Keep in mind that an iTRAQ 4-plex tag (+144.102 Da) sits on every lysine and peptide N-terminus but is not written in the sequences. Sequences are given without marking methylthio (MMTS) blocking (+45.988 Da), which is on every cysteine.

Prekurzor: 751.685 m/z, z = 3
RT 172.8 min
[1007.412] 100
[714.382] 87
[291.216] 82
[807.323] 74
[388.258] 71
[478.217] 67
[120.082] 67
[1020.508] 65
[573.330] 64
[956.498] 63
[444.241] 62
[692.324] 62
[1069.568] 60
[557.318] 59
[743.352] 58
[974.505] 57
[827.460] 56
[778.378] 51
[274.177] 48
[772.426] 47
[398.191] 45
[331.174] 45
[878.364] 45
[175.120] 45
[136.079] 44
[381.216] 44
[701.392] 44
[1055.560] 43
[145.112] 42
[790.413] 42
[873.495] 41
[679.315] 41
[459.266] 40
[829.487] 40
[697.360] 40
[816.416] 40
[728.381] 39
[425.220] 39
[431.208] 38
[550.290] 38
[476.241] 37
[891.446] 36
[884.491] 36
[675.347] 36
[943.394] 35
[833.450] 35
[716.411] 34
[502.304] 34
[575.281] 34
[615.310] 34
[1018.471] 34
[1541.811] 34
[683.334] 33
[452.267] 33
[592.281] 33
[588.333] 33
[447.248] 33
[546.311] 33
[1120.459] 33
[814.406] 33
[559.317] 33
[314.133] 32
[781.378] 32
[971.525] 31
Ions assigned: 175.12 -> y1; 679.32 -> y5; 778.38 -> y6; 891.45 -> y7; 1020.51 -> y8; 781.38 -> y13++; 331.17 -> b2; 478.22 -> b3; 807.32 -> b6; 878.36 -> b7; 1007.41 -> b8; 615.31 -> y5-CH4SO; 714.38 -> y6-CH4SO; 827.46 -> y7-CH4SO
Proposed sequence: ADM(ox)VDDAELLELVEM(ox)EVR
Chance of being right: 99%
Modifications: oxidation on M3 and oxidation on M15 | Calculated monoisotopic mass: 2252.0674 Da | Matched intensity: 26% | From protein: Elongation factor Tu (tuf, A0A179BLI9) | Organism: Acidithiobacillus ferrooxidans | Neutral mass: 2252.033 Da | Stretches of unproven order: A1-D2, V4-D5, E14-V17

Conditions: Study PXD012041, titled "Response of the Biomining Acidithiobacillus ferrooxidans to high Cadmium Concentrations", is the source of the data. Derived from Acidithiobacillus ferrooxidans ATCC 53993. Cleavage enzyme: trypsin. Measured on TripleTOF 5600.